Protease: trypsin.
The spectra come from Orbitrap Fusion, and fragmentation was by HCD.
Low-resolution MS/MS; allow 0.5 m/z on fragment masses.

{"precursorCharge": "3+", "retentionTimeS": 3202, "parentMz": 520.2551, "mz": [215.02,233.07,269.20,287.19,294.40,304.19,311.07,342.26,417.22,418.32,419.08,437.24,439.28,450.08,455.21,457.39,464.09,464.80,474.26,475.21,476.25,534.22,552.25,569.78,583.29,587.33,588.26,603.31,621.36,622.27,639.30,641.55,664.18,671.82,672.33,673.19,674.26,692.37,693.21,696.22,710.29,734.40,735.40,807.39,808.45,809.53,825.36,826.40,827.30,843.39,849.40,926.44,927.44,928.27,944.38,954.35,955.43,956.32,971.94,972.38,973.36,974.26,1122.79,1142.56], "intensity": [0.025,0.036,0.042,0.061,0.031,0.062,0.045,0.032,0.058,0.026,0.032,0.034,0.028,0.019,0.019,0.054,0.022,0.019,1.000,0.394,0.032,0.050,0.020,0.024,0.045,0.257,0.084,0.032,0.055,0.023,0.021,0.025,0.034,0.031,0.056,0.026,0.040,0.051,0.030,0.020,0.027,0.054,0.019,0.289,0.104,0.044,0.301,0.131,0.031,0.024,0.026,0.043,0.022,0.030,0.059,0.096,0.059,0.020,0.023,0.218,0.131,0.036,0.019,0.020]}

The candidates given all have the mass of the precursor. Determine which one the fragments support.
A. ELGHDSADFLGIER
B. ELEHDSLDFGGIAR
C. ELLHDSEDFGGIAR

A fits best. Matches (b and y ions) = 16 for A, 3 for B and 6 for C.

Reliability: 99%
Assigned peaks: 304.19 is y2, 417.22 is y3, 437.24 is b4, 474.26 is y4, 475.21 is y4 iso1, 552.25 is b5, 587.33 is y5, 588.26 is y5 iso1, 639.30 is b6, 710.29 is b7, 734.40 is y6, 735.40 is y6 iso1, 807.39 is b8-18, 808.45 is b8-18 iso1, 825.36 is b8, 826.40 is b8 iso1, 849.40 is y7, 954.35 is b9-18, 955.43 is b9-18 iso1, 972.38 is b9, 973.36 is b9 iso1, 1142.56 is b11